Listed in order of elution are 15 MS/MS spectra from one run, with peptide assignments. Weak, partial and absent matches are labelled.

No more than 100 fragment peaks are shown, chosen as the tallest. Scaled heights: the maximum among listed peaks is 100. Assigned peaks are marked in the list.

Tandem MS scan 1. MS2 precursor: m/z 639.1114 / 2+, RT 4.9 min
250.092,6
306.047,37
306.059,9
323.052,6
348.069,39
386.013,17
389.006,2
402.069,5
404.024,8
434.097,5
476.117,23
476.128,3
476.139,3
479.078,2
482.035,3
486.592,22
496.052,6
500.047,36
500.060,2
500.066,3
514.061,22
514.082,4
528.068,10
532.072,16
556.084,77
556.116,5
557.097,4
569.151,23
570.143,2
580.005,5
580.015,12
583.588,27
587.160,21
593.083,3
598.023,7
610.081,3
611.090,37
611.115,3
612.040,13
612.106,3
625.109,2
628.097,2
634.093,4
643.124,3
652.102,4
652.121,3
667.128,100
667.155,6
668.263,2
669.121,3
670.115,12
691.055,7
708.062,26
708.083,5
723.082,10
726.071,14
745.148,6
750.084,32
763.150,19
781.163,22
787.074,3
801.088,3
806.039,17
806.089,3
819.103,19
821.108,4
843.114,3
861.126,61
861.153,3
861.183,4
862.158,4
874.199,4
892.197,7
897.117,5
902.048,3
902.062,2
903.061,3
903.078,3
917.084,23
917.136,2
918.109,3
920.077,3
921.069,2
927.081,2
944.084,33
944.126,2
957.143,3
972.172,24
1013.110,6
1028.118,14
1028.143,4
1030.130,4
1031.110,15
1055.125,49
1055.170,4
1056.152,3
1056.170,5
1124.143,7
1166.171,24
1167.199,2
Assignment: no peptide assigned

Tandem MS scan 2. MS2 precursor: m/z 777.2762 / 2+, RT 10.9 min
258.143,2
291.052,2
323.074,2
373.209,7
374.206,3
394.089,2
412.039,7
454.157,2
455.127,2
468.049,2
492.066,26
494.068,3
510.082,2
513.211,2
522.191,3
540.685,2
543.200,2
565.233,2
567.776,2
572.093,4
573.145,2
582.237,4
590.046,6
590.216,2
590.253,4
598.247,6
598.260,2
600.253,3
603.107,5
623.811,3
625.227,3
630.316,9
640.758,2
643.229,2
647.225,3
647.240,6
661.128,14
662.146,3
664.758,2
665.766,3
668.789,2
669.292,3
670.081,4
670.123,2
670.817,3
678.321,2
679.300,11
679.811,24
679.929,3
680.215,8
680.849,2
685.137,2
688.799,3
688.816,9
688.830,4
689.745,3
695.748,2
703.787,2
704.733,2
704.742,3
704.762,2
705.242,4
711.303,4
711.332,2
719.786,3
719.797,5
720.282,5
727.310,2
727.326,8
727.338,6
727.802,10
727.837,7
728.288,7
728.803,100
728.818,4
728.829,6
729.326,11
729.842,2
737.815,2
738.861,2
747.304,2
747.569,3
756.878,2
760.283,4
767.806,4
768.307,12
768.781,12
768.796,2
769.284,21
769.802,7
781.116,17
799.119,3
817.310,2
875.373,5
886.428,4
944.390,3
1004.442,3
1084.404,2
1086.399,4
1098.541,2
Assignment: none found

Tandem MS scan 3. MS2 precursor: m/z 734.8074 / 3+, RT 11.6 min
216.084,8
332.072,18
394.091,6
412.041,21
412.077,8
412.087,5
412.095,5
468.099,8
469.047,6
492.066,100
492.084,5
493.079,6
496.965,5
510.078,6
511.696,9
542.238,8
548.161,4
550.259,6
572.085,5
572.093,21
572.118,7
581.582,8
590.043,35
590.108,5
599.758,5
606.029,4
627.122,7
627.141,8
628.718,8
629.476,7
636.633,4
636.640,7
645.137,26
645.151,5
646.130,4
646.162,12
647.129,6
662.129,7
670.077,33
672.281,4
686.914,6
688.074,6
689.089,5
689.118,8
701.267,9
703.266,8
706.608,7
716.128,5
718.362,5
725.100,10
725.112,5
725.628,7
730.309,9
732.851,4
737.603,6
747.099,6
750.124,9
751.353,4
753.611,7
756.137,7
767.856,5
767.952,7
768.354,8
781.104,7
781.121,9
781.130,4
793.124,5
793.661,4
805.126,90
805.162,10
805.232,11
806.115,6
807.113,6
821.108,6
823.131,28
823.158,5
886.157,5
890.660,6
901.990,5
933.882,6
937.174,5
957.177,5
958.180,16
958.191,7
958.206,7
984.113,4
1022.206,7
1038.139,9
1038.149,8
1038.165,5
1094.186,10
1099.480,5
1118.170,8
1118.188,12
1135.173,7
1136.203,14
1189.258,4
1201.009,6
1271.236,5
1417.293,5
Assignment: unidentified

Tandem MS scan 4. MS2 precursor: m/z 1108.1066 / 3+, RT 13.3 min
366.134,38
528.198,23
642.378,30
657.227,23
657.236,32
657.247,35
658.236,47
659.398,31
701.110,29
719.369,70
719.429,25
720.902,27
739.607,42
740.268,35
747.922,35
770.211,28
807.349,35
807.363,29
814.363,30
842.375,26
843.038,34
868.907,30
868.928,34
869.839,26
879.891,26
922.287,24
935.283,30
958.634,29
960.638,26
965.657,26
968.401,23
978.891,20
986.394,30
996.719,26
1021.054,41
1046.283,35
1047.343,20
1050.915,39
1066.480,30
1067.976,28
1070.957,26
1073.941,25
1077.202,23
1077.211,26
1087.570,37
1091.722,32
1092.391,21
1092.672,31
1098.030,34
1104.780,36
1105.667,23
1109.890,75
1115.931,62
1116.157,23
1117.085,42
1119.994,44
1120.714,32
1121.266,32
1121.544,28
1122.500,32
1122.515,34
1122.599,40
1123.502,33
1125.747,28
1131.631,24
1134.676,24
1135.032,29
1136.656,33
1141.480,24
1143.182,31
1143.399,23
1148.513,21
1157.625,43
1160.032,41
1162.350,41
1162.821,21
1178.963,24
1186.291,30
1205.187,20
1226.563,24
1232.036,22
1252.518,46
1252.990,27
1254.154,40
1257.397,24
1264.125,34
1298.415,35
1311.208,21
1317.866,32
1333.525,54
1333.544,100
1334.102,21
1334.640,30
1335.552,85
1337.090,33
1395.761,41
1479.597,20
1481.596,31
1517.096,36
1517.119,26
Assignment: unidentified

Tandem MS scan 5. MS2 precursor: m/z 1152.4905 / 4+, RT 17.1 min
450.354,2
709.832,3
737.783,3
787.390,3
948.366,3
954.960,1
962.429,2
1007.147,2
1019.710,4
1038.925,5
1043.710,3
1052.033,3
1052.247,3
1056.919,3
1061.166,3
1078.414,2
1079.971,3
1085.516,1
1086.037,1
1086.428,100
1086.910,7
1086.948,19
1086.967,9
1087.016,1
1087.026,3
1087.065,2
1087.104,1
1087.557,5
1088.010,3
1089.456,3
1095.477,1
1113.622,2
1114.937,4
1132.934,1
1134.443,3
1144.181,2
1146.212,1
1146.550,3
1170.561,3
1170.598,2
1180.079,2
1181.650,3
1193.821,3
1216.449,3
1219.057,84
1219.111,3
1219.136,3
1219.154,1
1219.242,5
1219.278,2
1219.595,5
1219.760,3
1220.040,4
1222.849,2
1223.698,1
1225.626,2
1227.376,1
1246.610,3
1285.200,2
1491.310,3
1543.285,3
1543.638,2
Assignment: none found

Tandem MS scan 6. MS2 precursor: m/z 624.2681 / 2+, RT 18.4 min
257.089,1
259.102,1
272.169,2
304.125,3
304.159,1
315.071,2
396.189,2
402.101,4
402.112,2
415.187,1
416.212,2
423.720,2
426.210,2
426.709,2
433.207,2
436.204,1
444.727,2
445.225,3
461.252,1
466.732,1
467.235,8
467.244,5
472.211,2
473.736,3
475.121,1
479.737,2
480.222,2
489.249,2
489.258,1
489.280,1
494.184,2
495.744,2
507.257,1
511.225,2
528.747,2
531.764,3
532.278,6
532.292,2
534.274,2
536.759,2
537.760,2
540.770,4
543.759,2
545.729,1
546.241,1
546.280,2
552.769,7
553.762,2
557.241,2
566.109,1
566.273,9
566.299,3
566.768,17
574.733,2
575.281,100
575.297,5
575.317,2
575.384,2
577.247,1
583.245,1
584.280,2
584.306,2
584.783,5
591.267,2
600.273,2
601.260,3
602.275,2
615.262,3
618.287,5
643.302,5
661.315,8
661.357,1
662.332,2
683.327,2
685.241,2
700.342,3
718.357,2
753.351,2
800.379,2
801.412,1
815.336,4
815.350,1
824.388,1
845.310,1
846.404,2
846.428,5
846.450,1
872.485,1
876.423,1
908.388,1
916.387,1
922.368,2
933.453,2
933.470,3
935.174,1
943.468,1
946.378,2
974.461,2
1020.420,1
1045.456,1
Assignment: not identified

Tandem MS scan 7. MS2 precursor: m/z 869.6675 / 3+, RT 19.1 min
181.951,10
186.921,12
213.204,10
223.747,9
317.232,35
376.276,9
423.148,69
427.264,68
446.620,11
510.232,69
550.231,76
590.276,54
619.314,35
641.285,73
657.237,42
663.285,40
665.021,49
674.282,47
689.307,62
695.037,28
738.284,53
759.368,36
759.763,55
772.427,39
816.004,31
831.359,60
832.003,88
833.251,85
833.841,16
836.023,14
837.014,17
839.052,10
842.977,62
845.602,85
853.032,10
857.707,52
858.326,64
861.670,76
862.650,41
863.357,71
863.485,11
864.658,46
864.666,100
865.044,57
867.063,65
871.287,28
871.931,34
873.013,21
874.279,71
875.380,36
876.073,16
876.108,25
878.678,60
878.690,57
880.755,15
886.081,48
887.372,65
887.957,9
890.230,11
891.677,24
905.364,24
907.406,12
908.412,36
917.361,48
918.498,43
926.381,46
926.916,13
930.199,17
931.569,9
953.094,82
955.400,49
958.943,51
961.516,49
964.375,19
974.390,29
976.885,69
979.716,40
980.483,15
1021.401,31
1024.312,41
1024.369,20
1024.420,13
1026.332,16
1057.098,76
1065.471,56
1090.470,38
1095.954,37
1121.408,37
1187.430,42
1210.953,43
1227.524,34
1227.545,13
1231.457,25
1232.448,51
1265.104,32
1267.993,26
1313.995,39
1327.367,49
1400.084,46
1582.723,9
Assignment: unassigned

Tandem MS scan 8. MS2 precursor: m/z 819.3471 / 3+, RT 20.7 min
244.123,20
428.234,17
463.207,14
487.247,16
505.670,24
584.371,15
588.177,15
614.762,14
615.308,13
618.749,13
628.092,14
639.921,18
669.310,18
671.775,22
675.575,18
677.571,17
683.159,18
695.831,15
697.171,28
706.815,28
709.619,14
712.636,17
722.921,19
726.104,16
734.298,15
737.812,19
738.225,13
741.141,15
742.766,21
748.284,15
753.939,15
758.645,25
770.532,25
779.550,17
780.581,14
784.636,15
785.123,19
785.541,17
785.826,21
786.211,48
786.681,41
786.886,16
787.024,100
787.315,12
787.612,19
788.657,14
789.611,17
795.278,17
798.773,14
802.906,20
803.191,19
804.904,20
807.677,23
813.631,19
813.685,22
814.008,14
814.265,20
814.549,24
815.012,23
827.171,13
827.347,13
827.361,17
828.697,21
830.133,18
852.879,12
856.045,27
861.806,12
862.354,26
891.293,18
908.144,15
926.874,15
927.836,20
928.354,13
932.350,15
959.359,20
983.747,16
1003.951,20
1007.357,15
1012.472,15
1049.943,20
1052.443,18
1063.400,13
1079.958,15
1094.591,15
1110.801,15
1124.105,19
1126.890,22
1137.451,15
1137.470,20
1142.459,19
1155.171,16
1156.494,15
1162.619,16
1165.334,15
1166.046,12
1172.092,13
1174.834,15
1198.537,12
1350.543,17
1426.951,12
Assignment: unknown

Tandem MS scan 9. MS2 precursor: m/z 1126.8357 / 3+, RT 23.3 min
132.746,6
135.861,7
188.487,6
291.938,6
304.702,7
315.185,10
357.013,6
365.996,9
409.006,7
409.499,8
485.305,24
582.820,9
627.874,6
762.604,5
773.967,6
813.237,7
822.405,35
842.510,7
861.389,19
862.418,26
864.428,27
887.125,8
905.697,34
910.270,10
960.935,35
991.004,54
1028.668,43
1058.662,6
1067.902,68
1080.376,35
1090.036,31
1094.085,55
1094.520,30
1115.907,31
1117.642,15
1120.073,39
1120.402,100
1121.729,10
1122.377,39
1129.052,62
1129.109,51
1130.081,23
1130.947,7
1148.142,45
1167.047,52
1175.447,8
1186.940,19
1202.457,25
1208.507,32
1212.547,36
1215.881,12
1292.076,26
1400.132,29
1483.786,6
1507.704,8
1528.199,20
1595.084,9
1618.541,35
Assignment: unknown

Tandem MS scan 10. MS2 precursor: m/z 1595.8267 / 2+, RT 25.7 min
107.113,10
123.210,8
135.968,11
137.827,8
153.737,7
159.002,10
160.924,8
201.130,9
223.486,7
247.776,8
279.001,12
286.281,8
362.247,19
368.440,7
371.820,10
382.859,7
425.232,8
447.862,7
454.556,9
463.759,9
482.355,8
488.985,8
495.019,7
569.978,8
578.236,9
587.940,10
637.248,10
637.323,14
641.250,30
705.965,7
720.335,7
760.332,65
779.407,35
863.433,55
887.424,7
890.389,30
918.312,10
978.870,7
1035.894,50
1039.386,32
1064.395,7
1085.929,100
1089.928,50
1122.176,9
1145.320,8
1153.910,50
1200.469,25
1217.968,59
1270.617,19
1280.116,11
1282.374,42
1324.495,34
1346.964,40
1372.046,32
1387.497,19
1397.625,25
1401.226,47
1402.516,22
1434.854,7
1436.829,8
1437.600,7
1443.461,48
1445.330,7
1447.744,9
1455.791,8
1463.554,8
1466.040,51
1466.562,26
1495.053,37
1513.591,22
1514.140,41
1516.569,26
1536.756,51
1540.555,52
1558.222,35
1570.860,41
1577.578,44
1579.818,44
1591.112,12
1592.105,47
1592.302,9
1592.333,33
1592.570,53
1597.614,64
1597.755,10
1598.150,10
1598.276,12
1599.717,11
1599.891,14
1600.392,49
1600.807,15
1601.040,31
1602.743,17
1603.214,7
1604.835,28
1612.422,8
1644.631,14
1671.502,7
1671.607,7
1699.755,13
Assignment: unassigned

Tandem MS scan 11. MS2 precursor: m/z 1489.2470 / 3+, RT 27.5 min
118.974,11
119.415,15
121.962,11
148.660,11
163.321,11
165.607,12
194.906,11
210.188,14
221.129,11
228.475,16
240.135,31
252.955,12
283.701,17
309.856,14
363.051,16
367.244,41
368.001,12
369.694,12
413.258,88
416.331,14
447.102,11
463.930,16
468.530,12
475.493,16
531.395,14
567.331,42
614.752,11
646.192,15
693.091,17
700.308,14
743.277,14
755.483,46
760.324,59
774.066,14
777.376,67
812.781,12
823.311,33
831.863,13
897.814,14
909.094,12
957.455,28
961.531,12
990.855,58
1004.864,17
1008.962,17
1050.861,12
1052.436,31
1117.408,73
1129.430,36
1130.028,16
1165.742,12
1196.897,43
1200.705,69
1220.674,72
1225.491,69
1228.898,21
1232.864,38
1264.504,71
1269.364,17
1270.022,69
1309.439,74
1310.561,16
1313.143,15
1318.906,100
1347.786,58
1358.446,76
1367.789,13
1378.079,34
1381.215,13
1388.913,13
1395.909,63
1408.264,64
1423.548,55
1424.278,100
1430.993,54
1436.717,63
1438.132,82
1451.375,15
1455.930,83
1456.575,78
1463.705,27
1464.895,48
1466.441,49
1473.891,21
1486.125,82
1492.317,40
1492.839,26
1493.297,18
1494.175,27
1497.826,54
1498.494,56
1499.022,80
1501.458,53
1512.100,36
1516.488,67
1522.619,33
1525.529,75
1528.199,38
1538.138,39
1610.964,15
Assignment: no confident match

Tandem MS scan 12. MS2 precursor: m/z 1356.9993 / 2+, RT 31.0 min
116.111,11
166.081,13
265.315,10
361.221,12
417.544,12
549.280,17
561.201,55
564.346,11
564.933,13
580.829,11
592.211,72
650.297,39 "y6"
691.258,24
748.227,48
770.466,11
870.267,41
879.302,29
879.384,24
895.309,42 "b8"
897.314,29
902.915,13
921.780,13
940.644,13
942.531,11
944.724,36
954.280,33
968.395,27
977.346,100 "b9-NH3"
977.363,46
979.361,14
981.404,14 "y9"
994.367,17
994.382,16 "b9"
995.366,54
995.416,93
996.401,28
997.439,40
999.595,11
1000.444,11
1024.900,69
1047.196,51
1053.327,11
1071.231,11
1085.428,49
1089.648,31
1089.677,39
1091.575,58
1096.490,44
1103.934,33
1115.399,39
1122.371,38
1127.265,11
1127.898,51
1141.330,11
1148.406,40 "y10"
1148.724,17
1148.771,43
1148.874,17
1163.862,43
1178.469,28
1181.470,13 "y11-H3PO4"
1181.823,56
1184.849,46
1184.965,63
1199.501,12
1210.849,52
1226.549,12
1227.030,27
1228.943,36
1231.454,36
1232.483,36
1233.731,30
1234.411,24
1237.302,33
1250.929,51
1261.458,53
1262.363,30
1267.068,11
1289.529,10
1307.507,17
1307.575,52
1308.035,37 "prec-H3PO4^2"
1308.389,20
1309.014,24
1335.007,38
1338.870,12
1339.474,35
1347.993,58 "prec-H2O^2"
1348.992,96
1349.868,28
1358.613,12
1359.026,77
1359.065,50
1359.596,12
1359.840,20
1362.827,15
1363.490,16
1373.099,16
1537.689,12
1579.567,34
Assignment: SDNENDGYVPDVEMS(ph)DSESEASEK
Confidence in the match: low
Next best: SDNENDGYVPDVEMSDS(ph)ESEASEK (very low)

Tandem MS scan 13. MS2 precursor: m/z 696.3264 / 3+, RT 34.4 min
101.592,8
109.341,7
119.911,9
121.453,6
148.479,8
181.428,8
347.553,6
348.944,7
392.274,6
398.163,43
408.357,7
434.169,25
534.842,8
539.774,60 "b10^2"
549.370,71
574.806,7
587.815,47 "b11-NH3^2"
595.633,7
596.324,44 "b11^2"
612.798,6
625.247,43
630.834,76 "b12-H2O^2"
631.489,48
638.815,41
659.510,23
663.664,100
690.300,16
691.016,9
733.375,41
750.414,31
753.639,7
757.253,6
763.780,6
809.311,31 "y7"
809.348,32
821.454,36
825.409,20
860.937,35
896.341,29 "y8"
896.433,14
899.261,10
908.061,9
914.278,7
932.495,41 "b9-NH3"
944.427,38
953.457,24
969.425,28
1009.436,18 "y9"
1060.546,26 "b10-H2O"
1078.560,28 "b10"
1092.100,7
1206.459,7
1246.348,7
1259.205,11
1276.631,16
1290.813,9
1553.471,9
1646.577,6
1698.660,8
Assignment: QLHLEGASLELSDDDTESK
Confidence in the match: low

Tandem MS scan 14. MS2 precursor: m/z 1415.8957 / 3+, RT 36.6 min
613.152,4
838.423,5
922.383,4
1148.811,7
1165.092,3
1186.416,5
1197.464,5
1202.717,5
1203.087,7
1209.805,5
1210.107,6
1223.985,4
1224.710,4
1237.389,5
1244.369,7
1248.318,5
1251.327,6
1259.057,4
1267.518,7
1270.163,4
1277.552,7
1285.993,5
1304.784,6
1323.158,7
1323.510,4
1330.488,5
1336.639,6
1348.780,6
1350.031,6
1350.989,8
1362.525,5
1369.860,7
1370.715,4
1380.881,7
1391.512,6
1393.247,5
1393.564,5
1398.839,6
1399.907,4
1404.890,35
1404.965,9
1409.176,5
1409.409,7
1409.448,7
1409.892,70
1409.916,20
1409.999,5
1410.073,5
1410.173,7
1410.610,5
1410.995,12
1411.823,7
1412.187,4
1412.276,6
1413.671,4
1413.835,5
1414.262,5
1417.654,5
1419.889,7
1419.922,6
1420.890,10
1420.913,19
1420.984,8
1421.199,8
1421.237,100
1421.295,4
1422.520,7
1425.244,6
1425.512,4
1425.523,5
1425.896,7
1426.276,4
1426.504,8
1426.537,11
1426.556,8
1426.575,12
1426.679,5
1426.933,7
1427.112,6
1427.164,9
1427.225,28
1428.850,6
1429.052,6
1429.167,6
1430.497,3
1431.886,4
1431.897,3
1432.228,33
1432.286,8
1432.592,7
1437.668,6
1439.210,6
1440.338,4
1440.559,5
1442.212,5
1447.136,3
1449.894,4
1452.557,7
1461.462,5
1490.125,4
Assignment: unassigned

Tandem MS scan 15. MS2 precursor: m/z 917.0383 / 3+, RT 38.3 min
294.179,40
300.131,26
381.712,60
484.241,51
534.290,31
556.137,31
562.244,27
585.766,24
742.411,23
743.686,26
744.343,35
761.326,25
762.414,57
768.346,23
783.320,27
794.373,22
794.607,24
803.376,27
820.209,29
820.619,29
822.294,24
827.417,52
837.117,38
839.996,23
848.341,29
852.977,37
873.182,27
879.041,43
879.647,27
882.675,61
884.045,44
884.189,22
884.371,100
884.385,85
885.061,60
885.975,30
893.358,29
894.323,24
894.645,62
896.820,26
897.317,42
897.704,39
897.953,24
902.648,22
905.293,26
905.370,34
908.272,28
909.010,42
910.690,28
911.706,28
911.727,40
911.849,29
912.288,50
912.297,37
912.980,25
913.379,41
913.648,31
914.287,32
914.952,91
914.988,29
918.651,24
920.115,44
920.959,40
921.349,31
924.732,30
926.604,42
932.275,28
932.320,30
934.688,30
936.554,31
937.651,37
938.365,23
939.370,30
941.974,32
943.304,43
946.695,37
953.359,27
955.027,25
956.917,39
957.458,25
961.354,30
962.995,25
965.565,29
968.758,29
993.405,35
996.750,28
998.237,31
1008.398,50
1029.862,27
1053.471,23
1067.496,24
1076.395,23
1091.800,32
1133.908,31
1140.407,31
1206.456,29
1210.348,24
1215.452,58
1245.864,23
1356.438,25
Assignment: no confident match

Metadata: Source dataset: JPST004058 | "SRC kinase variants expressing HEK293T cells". This sample is of Homo sapiens origin. Lysate digested with EasyPep Mini kit; phosphopeptides enriched with High-Select TiO2 kit; LC-MS/MS. Recorded for this sample: strain: HEK293T; material: cell lysate; extract: TiO2 phosphopeptide enrichment; genotype: GFP only (control). The peptides come from proteins digested with trypsin.